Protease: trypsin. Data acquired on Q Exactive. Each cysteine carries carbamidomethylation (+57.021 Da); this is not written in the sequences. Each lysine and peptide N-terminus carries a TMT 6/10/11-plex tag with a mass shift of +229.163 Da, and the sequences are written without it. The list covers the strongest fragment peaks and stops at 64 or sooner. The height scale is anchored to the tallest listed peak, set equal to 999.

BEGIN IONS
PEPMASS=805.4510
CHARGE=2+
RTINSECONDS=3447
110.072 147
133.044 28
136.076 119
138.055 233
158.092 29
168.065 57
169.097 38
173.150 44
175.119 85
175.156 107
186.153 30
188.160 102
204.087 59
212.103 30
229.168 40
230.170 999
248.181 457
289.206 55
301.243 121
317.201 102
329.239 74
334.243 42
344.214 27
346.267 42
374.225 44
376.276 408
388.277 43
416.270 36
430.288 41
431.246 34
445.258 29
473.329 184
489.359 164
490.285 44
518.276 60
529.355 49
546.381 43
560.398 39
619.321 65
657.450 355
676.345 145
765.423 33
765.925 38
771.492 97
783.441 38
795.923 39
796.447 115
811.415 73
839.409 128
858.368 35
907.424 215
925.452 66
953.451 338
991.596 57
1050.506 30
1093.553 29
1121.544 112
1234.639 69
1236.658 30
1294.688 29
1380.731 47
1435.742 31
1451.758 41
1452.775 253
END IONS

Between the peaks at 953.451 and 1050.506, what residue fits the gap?
It works out to 97.055, which fits proline (P) (residue mass 97.053).

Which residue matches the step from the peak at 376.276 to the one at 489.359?
The peaks are 113.083 apart, matching leucine or isoleucine (L/I) with residue mass 113.084.

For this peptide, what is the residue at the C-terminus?
K, lysine.

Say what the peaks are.
y1 +K 376.276
y2 +L 489.359
y3 +A 560.398
y4 +P 657.450
y5 +N 771.492
b1 +S 317.201
b2 +G 374.225
b3 +G 431.246
b4 +S 518.276
b5 +T 619.321
b6 +G 676.345
b7 +Y 839.409
b8 +N 953.451
b9 +P 1050.506
b10 +A 1121.544
b11 +L 1234.639
a1 289.206
a4 490.285
a7 811.415
a8 925.452
a10 1093.553
prec-H2O(2+) 796.447
imm(Y) 136.076
cleaved tag 230.170

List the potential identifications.
1) SGGSTGYNPALK (0.99)

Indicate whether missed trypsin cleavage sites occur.
No.